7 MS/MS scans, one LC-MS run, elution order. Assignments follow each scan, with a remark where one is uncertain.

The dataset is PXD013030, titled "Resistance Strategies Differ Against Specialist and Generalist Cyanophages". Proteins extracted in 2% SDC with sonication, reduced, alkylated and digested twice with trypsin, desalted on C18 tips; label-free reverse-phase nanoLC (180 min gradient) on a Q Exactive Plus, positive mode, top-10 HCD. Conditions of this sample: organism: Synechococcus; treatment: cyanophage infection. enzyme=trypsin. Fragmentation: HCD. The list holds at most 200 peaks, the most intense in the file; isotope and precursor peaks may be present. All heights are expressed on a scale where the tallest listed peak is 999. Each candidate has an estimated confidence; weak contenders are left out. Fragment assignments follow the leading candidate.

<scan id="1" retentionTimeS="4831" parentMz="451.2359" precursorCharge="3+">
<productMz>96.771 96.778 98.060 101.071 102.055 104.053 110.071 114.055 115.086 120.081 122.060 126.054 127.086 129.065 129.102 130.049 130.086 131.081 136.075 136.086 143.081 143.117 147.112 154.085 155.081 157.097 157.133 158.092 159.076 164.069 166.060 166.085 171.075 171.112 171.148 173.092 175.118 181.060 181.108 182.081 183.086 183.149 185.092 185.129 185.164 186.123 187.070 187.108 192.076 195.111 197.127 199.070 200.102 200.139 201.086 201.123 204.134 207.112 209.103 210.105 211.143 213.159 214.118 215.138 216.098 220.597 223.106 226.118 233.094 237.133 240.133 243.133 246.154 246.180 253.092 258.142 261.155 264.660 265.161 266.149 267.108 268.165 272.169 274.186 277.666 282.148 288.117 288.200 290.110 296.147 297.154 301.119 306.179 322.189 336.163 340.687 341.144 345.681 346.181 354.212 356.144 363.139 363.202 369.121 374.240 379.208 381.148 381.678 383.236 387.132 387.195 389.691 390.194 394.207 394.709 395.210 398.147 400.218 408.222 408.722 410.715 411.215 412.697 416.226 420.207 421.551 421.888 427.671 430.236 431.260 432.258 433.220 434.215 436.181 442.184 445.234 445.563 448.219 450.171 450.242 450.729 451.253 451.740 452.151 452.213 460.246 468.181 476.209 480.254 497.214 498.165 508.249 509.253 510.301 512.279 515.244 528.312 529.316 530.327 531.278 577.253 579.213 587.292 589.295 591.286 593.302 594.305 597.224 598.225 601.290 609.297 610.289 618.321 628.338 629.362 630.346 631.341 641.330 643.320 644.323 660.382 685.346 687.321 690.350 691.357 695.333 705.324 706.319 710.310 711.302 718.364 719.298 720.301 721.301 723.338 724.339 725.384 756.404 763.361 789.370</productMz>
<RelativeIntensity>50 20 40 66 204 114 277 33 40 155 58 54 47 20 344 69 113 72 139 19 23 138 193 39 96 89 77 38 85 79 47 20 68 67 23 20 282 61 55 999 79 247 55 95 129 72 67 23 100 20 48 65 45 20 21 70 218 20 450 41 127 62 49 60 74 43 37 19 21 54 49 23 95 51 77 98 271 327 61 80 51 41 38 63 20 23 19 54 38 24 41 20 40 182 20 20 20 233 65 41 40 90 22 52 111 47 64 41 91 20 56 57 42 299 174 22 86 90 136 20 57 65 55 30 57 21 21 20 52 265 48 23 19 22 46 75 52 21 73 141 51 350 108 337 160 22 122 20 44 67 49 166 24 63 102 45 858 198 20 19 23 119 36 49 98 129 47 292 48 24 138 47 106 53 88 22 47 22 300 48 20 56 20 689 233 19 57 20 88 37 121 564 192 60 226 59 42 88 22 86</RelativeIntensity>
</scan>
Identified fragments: 147.112 (y(1)), 204.134 (y(2)), 261.155 (y(3)), 131.081 (y(3)++), 374.240 (y(4)), 431.260 (y(5)), 528.312 (y(6)), 264.660 (y(6)++), 629.362 (y(7)), 209.103 (b(2)), 322.189 (b(3)), 379.208 (b(4)), 508.249 (b(5)), 609.297 (b(6)), 723.338 (b(7)), 412.697 (b(8)++), 129.102 (y(1)-H2O), 130.086 (y(1)-NH3), 186.123 (y(2)-H2O), 187.108 (y(2)-NH3), 306.179 (y(7)-H2O++), 363.202 (y(8)-H2O++), 591.286 (b(6)-H2O), 296.147 (b(6)-H2O++), 705.324 (b(7)-H2O), 706.319 (b(7)-NH3), 181.108 (a(2)), 480.254 (a(5)), 445.234 (precursor-H2O+++), 445.563 (precursor-NH3+++), 268.165 (internal PGL), 288.117 (internal GET), 102.055 (Imm-E), 110.071 (Imm-H), 210.105 (b(2) 13C), 265.161 (y(6)++ 13C), 509.253 (b(5) 13C), 529.316 (y(6) 13C), 724.339 (b(7) 13C)
ID: AHIGETNTPGLGGK - 99%

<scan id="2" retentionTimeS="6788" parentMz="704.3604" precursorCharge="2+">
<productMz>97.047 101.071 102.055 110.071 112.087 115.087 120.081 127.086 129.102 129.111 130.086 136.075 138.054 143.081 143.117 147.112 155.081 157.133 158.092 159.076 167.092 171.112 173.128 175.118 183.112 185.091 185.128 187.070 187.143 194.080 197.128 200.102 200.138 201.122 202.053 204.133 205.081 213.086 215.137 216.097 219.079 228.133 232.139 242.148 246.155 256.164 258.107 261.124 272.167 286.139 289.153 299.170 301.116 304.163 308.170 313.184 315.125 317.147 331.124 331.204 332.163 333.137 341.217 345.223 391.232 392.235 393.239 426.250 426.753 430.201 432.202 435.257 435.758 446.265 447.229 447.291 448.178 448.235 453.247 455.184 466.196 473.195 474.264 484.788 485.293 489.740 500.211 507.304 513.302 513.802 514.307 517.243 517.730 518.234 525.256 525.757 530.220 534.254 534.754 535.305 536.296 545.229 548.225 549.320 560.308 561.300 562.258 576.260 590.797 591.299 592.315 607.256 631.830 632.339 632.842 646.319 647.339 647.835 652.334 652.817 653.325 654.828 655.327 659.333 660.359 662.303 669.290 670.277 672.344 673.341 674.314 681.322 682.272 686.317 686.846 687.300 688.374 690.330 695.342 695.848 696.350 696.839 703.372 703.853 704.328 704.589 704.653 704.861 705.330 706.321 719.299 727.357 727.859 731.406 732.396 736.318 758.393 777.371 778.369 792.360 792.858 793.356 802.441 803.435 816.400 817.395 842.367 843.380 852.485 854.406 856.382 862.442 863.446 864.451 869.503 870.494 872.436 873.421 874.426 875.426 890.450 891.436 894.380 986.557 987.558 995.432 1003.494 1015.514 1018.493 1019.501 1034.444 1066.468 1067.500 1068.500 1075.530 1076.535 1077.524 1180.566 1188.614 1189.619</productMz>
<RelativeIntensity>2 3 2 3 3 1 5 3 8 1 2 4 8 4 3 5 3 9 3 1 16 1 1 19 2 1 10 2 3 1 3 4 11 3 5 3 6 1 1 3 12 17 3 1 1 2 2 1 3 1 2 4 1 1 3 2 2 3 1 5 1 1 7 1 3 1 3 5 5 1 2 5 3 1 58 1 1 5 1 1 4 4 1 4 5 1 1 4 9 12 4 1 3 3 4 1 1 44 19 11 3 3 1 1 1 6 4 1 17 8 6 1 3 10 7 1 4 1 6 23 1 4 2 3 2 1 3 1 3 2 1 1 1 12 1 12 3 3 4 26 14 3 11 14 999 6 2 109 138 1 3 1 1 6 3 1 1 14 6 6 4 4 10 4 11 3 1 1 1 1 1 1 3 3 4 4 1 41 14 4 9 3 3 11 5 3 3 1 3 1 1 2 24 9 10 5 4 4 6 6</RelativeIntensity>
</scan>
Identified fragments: 175.118 (y(1)), 232.139 (y(2)), 331.204 (y(3)), 816.400 (y(7)), 873.421 (y(8)), 1067.500 (y(9)), 534.254 (y(9)++), 590.797 (y(10)++), 647.339 (y(11)++), 228.133 (b(2)), 341.217 (b(3)), 592.315 (b(5)), 158.092 (y(1)-NH3), 672.344 (b(6)-NH3), 200.138 (a(2)), 695.848 (precursor-NH3++), 286.139 (internal EVG), 101.071 (Imm-Q), 102.055 (Imm-E), 110.071 (Imm-H), 112.087 (Imm-R-NH3), 534.754 (y(9)++ 13C), 591.299 (y(10)++ 13C), 647.835 (y(11)++ 13C), 673.341 (b(6)-NH3 13C), 696.350 (precursor-NH3++ 13C), 874.426 (y(8) 13C), 875.426 (y(8) 13C2), 1068.500 (y(9) 13C)
ID: NLLH(cam)GPMQEVGR - 75%; or something else - 25%

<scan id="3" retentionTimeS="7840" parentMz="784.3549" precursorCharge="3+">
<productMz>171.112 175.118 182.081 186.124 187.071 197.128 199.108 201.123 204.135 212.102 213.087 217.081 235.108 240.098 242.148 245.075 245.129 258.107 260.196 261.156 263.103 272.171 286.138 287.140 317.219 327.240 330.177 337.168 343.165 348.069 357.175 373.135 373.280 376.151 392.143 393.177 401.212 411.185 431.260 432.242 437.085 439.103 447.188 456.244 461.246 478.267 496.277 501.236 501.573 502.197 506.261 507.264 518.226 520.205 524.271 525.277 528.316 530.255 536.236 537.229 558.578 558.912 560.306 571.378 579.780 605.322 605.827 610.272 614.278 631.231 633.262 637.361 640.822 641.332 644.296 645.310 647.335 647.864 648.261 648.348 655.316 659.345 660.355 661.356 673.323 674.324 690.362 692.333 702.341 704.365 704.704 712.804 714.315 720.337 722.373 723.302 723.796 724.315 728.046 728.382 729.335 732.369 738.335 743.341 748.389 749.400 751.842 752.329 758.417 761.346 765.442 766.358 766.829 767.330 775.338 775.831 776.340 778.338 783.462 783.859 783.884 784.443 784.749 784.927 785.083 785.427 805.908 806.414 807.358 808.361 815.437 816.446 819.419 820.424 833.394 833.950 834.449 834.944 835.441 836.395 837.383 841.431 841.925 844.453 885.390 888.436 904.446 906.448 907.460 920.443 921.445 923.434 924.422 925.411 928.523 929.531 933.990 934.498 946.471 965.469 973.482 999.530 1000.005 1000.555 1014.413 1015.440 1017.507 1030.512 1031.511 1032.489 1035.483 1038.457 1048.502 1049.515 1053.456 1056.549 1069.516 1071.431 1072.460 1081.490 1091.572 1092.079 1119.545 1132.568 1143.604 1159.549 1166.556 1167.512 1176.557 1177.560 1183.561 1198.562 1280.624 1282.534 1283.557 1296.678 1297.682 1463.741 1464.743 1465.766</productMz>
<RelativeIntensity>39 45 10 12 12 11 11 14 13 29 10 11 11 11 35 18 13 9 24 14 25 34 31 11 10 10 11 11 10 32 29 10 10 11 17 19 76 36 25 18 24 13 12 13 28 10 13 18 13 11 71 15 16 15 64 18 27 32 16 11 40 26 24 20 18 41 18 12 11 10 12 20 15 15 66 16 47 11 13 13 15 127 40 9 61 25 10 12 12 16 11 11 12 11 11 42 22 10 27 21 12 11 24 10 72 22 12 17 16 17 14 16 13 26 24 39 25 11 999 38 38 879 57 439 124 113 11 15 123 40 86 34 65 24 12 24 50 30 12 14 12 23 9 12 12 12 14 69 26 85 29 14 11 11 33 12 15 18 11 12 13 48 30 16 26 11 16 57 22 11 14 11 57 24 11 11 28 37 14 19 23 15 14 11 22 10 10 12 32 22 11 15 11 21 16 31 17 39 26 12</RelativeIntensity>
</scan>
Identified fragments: 431.260 (y(4)), 560.306 (y(5)), 647.335 (y(6)), 748.389 (y(7)), 819.419 (y(8)), 906.448 (y(9)), 1069.516 (y(10)), 1183.561 (y(11)), 1280.624 (y(12)), 640.822 (y(12)++), 807.358 (y(15)++), 245.129 (b(2)), 738.335 (b(6)), 885.390 (b(7)), 1014.413 (b(8)), 1071.431 (b(9)), 1282.534 (b(11)), 201.123 (y(2)-NH3), 401.212 (y(8)-H2O++), 888.436 (y(9)-H2O), 720.337 (b(6)-H2O), 778.338 (precursor-H2O+++), 820.424 (y(8) 13C)
ID: FPYTTQM(ox)EGPNYSATSEGK(fo)AK - 75%; or FPYTTQM(ox)EGPNYSATSEGKAK(fo) - 15%

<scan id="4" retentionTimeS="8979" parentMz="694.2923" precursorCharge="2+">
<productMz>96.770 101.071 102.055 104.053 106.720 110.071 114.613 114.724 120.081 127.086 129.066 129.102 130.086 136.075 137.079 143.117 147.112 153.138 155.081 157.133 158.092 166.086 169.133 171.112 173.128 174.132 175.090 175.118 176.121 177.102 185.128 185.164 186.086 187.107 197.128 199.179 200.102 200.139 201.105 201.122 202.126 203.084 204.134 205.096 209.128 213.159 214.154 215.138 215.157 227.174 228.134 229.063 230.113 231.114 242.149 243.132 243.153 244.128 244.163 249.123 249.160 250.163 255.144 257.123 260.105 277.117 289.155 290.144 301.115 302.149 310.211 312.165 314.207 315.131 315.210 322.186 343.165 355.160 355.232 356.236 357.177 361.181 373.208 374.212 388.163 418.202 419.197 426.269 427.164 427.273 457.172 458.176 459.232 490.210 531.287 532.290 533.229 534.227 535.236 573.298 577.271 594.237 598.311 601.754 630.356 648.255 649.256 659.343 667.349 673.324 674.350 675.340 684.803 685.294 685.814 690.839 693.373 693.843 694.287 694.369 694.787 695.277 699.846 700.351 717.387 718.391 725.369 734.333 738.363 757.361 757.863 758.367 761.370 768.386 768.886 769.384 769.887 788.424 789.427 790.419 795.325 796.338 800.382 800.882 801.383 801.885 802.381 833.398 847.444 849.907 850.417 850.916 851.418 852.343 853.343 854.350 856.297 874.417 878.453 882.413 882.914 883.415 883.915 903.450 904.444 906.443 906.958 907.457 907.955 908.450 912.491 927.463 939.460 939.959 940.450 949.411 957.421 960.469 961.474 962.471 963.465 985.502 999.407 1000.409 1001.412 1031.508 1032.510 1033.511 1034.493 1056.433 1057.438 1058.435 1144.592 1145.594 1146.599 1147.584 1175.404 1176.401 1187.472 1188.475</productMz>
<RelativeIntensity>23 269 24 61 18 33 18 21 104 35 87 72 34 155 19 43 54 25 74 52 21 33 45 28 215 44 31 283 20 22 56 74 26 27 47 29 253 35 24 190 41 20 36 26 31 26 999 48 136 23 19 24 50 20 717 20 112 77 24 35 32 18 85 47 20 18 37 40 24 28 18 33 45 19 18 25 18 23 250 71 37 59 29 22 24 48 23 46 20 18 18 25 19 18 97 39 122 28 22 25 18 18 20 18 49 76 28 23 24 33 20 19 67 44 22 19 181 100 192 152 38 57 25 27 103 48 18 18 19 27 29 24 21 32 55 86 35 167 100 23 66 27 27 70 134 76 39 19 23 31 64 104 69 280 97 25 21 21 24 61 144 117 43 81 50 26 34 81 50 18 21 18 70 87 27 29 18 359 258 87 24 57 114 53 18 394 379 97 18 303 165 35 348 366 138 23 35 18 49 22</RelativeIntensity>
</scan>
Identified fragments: 175.118 (y(1)), 290.144 (y(2)), 361.181 (y(3)), 533.229 (y(5)), 648.255 (y(6)), 795.325 (y(7)), 852.343 (y(8)), 999.407 (y(9)), 1056.433 (y(10)), 1187.472 (y(11)), 594.237 (y(11)++), 129.066 (b(2)), 200.102 (b(3)), 388.163 (b(5)), 158.092 (y(1)-NH3), 101.071 (a(2)), 260.105 (internal AMG), 104.053 (Imm-M), 120.081 (Imm-F), 176.121 (y(1) 13C), 201.105 (b(3) 13C), 534.227 (y(5) 13C), 649.256 (y(6) 13C), 853.343 (y(8) 13C), 854.350 (y(8) 13C2), 1000.409 (y(9) 13C), 1001.412 (y(9) 13C2), 1057.438 (y(10) 13C), 1058.435 (y(10) 13C2), 1188.475 (y(11) 13C)
ID: GAAMGFGFDGDADR at M+1 - 99%

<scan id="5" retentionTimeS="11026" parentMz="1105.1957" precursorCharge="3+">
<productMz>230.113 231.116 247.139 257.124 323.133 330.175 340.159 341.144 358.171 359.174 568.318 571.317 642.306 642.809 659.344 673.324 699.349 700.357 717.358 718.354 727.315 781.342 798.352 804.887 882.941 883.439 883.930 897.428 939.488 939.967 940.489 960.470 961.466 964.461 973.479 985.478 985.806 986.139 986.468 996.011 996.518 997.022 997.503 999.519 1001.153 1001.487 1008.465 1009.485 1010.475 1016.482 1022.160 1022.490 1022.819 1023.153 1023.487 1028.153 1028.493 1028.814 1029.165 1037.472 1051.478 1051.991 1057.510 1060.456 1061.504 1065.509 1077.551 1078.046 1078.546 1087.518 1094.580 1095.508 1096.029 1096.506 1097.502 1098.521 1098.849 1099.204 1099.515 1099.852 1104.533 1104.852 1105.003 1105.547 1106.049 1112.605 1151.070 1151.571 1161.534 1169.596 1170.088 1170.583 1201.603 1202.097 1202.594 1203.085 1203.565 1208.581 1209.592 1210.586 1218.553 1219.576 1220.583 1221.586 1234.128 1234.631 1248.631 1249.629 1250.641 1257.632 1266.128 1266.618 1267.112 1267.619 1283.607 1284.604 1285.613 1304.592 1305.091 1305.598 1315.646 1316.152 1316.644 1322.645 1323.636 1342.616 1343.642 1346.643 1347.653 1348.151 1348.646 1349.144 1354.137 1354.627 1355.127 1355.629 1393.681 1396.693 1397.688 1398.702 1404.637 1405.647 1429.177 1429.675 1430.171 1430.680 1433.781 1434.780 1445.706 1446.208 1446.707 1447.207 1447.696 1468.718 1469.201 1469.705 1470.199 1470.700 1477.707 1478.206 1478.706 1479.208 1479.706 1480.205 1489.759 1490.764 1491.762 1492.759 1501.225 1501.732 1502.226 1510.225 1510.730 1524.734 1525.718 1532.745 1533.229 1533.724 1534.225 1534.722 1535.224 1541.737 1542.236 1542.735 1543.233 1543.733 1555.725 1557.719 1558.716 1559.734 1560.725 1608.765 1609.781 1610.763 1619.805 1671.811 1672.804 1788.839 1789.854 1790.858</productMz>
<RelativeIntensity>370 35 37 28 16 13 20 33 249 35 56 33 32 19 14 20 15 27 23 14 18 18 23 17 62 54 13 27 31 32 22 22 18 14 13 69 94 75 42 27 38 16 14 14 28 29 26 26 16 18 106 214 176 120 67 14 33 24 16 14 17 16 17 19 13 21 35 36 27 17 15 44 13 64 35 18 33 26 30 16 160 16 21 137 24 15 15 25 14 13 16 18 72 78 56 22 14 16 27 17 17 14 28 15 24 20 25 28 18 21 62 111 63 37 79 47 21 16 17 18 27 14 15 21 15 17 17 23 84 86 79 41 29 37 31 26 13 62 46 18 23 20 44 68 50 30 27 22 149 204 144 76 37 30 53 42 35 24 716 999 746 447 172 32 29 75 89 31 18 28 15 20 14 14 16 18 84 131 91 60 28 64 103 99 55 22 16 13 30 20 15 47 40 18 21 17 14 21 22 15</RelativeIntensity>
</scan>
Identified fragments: 571.317 (y(5)), 700.357 (y(6)), 1057.510 (y(9)), 1283.607 (y(11)), 642.306 (y(11)++), 1396.693 (y(12)), 1608.765 (y(14)), 804.887 (y(14)++), 882.941 (y(15)++), 939.488 (y(16)++), 996.011 (y(17)++), 1077.551 (y(18)++), 1151.070 (y(19)++), 1201.603 (y(20)++), 1266.128 (y(21)++), 1347.653 (y(22)++), 1429.177 (y(23)++), 1477.707 (y(24)++), 985.478 (y(24)+++), 1541.737 (y(25)++), 1028.153 (y(25)+++), 230.113 (b(2)), 358.171 (b(3)), 781.342 (b(6)), 1169.596 (y(20)-CH4SO++), 1315.646 (y(22)-CH4SO++), 1445.706 (y(24)-CH4SO++), 1468.718 (y(24)-H2O++), 1469.201 (y(24)-NH3++), 1532.745 (y(25)-H2O++), 1533.229 (y(25)-NH3++), 340.159 (b(3)-H2O), 341.144 (b(3)-NH3), 330.175 (a(3)), 1098.521 (precursor-H2O+++), 1104.533 (precursor+++), 257.124 (internal QQ), 231.116 (b(2) 13C), 359.174 (b(3) 13C), 642.809 (y(11)++ 13C), 883.439 (y(15)++ 13C), 985.806 (y(24)+++ 13C), 986.139 (y(24)+++ 13C2), 986.468 (y(24)+++ 13C3), 996.518 (y(17)++ 13C), 997.022 (y(17)++ 13C2), 1028.493 (y(25)+++ 13C), 1078.046 (y(18)++ 13C), 1078.546 (y(18)++ 13C2), 1098.849 (precursor-H2O+++ 13C), 1151.571 (y(19)++ 13C), 1170.088 (y(20)-CH4SO++ 13C), 1170.583 (y(20)-CH4SO++ 13C2), 1202.097 (y(20)++ 13C), 1202.594 (y(20)++ 13C2), 1284.604 (y(11) 13C), 1285.613 (y(11) 13C2), 1316.152 (y(22)-CH4SO++ 13C), 1316.644 (y(22)-CH4SO++ 13C2), 1348.151 (y(22)++ 13C), 1348.646 (y(22)++ 13C2), 1349.144 (y(22)++ 13C3), 1397.688 (y(12) 13C), 1398.702 (y(12) 13C2), 1429.675 (y(23)++ 13C), 1430.171 (y(23)++ 13C2), 1430.680 (y(23)++ 13C3), 1446.208 (y(24)-CH4SO++ 13C), 1446.707 (y(24)-CH4SO++ 13C2), 1447.207 (y(24)-CH4SO++ 13C3), 1469.705 (y(24)-NH3++ 13C), 1470.199 (y(24)-NH3++ 13C2), 1470.700 (y(24)-NH3++ 13C3), 1478.206 (y(24)++ 13C), 1478.706 (y(24)++ 13C2), 1479.208 (y(24)++ 13C3), 1533.724 (y(25)-NH3++ 13C), 1534.225 (y(25)-NH3++ 13C2), 1534.722 (y(25)-NH3++ 13C3), 1542.236 (y(25)++ 13C), 1542.735 (y(25)++ 13C2), 1543.233 (y(25)++ 13C3), 1609.781 (y(14) 13C)
ID: TQQPYYETM(ox)YILRPDIPEEEVESHVTK at M+2 - 99%

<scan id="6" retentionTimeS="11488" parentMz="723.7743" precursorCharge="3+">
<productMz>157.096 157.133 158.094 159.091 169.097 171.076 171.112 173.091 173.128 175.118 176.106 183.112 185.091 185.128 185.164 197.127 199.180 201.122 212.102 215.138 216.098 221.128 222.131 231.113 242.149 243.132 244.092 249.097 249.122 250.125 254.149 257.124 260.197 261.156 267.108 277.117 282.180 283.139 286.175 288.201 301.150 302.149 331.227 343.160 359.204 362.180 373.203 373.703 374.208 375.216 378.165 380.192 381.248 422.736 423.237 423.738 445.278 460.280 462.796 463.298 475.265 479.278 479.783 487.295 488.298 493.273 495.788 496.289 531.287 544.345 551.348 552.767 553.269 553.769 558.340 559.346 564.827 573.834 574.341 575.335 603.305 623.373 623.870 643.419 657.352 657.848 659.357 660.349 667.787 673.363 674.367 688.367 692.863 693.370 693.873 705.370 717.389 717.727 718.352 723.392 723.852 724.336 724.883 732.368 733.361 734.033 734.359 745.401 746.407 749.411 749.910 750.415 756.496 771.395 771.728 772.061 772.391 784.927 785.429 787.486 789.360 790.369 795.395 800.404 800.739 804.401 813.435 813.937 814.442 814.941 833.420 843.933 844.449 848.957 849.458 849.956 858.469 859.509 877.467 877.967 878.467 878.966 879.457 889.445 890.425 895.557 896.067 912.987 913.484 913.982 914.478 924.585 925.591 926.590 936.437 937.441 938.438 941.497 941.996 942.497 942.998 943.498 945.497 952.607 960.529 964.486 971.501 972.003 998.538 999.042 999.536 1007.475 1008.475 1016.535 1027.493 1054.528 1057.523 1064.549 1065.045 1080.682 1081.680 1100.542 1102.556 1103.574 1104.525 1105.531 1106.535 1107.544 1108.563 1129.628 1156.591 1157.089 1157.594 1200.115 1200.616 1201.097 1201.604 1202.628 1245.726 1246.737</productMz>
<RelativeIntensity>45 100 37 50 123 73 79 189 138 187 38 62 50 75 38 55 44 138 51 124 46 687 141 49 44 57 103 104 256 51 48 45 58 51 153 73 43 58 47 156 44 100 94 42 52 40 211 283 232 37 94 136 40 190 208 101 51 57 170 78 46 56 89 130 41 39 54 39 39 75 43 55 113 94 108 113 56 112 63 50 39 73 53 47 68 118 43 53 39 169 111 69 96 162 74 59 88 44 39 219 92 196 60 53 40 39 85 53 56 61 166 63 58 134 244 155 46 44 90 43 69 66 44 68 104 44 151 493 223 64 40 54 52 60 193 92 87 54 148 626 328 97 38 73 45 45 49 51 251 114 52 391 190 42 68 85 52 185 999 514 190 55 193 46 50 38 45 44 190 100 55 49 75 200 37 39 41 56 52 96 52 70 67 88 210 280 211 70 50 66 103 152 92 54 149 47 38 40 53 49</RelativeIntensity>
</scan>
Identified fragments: 261.156 (y(2)), 445.278 (y(4)), 544.345 (y(5)), 643.419 (y(6)), 756.496 (y(7)), 924.585 (y(9)), 462.796 (y(9)++), 1080.682 (y(11)), 895.557 (y(17)++), 267.108 (b(2)), 380.192 (b(3)), 493.273 (b(4)), 495.788 (b(8)++), 573.834 (b(10)++), 1245.726 (b(11)), 623.373 (b(11)++), 249.097 (b(2)-H2O), 362.180 (b(3)-H2O), 475.265 (b(4)-H2O), 1129.628 (b(10)-NH3), 564.827 (b(10)-H2O++), 463.298 (y(9)++ 13C), 496.289 (b(8)++ 13C), 574.341 (b(10)++ 13C), 623.870 (b(11)++ 13C), 896.067 (y(17)++ 13C), 925.591 (y(9) 13C), 926.590 (y(9) 13C2), 1081.680 (y(11) 13C), 1246.737 (b(11) 13C)
ID: EHILLAK(cam)QVGVPALVVALNK - 35%; or something else - 65%

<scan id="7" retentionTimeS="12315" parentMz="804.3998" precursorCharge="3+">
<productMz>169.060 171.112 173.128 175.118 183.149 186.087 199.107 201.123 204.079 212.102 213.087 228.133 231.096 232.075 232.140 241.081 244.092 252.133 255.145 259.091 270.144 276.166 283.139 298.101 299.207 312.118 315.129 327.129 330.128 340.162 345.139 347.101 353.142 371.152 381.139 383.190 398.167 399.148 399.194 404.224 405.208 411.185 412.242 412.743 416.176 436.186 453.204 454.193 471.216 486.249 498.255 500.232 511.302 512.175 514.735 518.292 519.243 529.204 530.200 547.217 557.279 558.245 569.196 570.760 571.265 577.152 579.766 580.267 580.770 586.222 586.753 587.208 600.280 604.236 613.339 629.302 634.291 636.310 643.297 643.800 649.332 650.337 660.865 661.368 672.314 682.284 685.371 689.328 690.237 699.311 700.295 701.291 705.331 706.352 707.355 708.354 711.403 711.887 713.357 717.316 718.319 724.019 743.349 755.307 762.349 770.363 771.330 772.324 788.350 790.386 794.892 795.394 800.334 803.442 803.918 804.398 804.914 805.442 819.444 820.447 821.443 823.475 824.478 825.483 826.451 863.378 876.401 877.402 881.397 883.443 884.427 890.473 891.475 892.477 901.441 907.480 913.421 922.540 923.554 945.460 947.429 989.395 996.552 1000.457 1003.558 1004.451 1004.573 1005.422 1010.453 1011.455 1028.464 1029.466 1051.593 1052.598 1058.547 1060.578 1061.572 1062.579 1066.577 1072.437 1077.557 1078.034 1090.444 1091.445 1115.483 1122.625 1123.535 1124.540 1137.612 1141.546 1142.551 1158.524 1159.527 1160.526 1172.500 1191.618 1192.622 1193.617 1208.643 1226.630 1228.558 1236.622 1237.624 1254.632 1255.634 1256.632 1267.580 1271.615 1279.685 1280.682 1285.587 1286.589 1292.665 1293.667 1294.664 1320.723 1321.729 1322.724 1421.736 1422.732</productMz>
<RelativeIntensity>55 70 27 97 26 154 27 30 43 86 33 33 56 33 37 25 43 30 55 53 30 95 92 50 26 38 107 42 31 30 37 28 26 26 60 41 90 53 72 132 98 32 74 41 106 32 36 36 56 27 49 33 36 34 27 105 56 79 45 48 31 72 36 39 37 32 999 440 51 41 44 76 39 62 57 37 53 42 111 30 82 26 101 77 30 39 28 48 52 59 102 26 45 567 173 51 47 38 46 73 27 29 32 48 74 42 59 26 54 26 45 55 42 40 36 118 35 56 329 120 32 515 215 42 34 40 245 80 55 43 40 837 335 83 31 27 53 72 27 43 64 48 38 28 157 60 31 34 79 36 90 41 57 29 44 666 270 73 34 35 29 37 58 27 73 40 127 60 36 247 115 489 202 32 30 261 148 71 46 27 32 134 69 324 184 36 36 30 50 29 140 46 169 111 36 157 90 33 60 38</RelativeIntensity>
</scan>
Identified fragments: 175.118 (y(1)), 613.339 (y(5)), 823.475 (y(7)), 412.242 (y(7)++), 922.540 (y(8)), 1051.593 (y(9)), 1122.625 (y(10)), 1320.723 (y(12)), 660.865 (y(12)++), 232.075 (b(2)), 347.101 (b(3)), 577.152 (b(5)), 690.237 (b(6)), 989.395 (b(8)), 1090.444 (b(9)), 1072.437 (b(9)-H2O), 204.079 (a(2)), 412.743 (y(7)++ 13C), 661.368 (y(12)++ 13C), 824.478 (y(7) 13C), 825.483 (y(7) 13C2), 1052.598 (y(9) 13C), 1091.445 (b(9) 13C), 1321.729 (y(12) 13C), 1322.724 (y(12) 13C2)
ID: C(cam)ADDDLWLTPTAEVPLTSLHR at M+1 - 90%